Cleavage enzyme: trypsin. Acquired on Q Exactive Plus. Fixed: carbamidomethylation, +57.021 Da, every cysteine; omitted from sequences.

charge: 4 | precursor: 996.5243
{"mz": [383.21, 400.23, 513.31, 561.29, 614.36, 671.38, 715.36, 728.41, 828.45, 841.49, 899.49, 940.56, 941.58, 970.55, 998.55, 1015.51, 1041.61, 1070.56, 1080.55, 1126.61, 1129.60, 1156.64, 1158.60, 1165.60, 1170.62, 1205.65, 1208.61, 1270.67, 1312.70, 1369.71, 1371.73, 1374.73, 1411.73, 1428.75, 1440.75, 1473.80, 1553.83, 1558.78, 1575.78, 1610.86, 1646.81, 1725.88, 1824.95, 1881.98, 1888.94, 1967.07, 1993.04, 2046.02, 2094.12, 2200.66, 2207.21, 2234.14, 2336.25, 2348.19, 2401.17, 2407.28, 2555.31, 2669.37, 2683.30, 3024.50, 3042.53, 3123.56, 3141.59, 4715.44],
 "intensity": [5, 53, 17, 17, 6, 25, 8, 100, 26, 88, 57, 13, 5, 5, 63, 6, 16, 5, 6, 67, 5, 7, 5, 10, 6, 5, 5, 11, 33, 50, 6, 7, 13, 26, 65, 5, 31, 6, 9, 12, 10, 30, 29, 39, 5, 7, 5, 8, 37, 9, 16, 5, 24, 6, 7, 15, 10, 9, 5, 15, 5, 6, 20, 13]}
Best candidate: no reliable match